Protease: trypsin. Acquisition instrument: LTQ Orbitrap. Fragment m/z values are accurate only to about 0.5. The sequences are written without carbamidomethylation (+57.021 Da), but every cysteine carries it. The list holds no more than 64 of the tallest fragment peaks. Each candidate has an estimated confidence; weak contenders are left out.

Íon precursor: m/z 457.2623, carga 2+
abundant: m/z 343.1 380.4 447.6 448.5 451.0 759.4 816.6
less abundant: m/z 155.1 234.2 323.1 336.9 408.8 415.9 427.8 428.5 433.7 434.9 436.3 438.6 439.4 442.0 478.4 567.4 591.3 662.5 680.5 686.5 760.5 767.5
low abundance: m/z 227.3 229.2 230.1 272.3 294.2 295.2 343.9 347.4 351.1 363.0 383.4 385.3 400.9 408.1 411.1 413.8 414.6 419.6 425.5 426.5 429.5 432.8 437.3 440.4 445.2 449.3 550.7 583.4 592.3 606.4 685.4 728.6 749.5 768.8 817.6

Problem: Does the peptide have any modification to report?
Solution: Negative.

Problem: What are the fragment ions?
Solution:
347.4	y3 +LSK
478.4	y4 +M
591.3	y5 +I
759.4	y7 +PA
380.4	y7(2+)
816.6	y8 +G
408.8	y8(2+)
155.1	b2 +PG
323.1	b4 +PA
436.3	b5 +I
567.4	b6 +M
680.5	b7 +L
767.5	b8 +S
749.5	b8-H2O
295.2	a4
448.5	p-H2O(2+)
437.3	b5+i
592.3	y5+i
760.5	y7+i
817.6	y8+i

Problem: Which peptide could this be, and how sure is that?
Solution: PGPAIMLSK
Chance of being right: 0.99
Also possible: none

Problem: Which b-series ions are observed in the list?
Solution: b2, b4, b5, b6, b7 and b8.